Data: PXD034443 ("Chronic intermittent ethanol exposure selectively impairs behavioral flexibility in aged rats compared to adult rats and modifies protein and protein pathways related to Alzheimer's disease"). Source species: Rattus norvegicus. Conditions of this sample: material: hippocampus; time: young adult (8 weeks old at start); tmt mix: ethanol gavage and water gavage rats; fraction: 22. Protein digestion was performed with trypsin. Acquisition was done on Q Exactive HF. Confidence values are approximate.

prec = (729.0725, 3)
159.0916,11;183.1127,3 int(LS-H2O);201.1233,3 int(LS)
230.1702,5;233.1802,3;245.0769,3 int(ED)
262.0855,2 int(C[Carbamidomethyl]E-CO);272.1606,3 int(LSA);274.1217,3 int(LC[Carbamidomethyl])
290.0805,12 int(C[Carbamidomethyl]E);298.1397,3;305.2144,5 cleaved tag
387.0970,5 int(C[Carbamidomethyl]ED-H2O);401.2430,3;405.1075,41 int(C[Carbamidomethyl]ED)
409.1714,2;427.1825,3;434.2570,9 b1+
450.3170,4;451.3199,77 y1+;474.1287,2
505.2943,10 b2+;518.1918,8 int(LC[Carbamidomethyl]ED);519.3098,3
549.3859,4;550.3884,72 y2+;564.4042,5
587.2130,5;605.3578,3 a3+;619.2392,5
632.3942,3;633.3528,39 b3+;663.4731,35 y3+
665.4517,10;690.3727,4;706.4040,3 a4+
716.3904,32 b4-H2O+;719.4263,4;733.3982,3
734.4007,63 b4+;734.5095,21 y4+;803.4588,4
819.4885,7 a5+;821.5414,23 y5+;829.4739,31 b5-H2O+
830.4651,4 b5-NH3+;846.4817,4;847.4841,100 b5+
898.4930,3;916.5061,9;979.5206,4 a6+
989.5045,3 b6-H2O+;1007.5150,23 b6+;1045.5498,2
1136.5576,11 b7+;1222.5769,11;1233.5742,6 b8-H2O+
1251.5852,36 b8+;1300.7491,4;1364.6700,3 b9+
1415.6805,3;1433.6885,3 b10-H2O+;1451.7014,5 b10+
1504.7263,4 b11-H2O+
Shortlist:
- [TMTpro]-EAQTLC[Carbamidomethyl]EDLSALVK[TMTpro]: 99%
Modifications: a TMTpro tag on the N-terminus, carbamidomethylation on C6 and a TMTpro tag on K14 | Chemical formula: C82[13C]14H163N19[15N]4O31S | Explained intensity: 86% | Cleavages seen: 13 of 13